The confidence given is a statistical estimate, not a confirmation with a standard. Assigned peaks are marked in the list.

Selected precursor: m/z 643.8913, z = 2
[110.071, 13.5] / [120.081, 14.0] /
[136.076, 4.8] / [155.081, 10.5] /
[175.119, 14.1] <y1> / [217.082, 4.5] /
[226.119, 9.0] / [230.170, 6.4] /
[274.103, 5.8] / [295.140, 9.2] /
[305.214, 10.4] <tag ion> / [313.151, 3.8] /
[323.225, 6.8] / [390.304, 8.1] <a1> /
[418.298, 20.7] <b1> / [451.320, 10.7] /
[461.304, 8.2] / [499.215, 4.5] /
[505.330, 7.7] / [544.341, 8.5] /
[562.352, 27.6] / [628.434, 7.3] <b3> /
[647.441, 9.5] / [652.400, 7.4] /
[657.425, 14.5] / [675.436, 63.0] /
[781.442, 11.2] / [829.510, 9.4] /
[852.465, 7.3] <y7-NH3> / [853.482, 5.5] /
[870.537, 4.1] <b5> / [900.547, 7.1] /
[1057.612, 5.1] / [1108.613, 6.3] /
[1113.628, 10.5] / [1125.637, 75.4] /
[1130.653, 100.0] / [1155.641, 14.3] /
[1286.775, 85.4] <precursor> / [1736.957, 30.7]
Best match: (tmtpro)-LPLQNLER 90%
Calculated monoisotopic mass: 1285.7679 Da; Share of listed intensity explained: 23%; Source protein: KIAA1671 homolog (Kiaa1671, A0A0G2JZ88); Order not fixed by the main ion series: P2-L3, Q4-N5, L6-E7

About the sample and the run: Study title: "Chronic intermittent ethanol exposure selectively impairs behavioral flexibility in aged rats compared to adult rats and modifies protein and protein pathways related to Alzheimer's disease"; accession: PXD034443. Species: Rattus norvegicus. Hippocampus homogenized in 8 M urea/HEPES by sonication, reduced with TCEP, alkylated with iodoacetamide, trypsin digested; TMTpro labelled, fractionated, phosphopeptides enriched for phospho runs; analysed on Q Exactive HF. Proteolysis: trypsin. Recorded on Q Exactive HF.